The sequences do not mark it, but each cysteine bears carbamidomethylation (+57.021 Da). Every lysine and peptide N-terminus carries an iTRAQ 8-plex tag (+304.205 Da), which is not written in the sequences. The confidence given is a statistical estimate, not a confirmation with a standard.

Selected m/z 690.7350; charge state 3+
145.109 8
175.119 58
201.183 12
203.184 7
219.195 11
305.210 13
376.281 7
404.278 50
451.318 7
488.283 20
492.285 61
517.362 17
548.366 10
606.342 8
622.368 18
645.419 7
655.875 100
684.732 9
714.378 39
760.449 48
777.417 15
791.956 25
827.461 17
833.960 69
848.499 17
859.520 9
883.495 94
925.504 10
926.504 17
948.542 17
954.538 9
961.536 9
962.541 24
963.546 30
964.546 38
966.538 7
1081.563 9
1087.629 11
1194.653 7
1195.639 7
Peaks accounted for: 175.12 [y1+ +R], 488.28 [y4+ +LAE], 714.38 [y6+ +PE], 827.46 [y7+ +L], 492.29 [y8++ +R], 606.34 [y10++ +LD], 655.88 [y11++ +V], 777.42 [y13++ +QD], 833.96 [y14++ +L], 404.28 [b1+ +V], 517.36 [b2+ +L], 645.42 [b3+ +Q], 760.45 [b4+ +D], 859.52 [b5+ +V], 1087.63 [b7+ +LD], 622.37 [b8++ +R], 791.96 [b11++ +LPE], 848.50 [b12++ +L], 948.54 [b14++ +AE], 966.54 [y8-NH3+], 1081.56 [y9-NH3+], 1194.65 [y10-NH3+], 684.73 [prec-H2O+++], 305.21 [intact tag]
Best match: VLQDVLDRLPELAER 99%
Elemental formula: C84[13C]7H156N25[15N]O28
Bond coverage: 11 of 14
Organism: Phaeodactylum tricornutum

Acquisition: The sample was taken from Phaeodactylum tricornutum. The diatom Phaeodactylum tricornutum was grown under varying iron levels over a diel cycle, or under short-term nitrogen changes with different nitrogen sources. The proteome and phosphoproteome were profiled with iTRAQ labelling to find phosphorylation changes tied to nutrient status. Sample details: material: cells. The digestion used trypsin. Acquisition instrument: LTQ Orbitrap Velos.